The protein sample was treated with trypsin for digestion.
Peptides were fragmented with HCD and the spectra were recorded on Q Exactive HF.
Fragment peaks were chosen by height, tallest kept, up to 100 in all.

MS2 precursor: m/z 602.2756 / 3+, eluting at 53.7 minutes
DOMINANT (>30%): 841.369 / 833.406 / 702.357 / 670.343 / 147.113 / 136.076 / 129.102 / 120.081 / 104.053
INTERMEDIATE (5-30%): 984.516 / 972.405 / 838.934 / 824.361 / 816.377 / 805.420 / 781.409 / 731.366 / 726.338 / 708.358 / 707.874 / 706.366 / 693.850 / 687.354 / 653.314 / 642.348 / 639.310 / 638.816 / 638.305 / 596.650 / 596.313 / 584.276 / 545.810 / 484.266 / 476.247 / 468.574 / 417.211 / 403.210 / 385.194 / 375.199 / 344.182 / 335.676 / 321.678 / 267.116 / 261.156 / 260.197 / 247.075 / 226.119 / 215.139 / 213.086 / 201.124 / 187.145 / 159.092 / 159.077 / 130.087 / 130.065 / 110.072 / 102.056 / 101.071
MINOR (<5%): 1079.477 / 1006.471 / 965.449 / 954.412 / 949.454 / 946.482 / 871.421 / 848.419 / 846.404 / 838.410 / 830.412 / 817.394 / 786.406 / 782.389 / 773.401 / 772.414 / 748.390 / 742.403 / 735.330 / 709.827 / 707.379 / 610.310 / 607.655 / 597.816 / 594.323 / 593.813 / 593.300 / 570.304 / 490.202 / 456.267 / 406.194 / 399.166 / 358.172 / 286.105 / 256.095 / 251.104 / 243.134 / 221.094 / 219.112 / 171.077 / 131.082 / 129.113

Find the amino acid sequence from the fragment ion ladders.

Precursor: m/z 602.2756; charge: 3+; neutral mass: 1803.805 Da.

y series read C-terminus first; origin at water plus a proton (19.018):
y1 147.113: +128.095 = K
y2 261.156: +114.043 = N
y3 375.199: +114.043 = N
y4 476.247: +101.048 = T
y5 639.310: +163.063 = Y
y6 726.338: +87.028 = S
y7 841.369: +115.031 = D
y8 972.405: +131.036 = M
MH+ - last y ion: 832.41 = an unread stretch

Starting from a proton (1.007), the b series reads from the N-terminus:
b ion 385.194: +384.187 = an unread stretch
b ion 484.266: +99.072 = V
b ion 670.343: +186.077 = W
b ion 833.406: +163.063 = Y
b ion 1079.477: +246.071 = perhaps D + M (order unknown)

Together the steps give <384.187>VWYMDSYTNNK, with each open stretch written as its mass.

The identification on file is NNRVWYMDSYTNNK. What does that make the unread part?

NNR weighs 384.187, for the gap of 384.187.
Whole peptide: calculated 1803.800 Da, measured 1803.805.

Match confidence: 99%
Annotated peaks: 104.053 immonium M | 129.102 y1-H2O | 129.113 immonium R | 130.087 y1-NH3 | 131.082 y2^2 | 136.076 immonium Y | 147.113 y1 | 159.092 immonium W | 247.075 int. MD | 251.104 int. SY | 261.156 y2 | 335.676 b5^2 | 358.172 y3-NH3 | 375.199 y3 | 385.194 b3 | 417.211 b6^2 | 456.267 a4 | 476.247 y4 | 484.266 b4 | 639.310 y5 | 642.348 a5 | 653.314 b5-NH3 | 670.343 b5 | 726.338 y6 | 816.377 b6-NH3 | 833.406 b6 | 841.369 y7 | 972.405 y8 | 1079.477 b8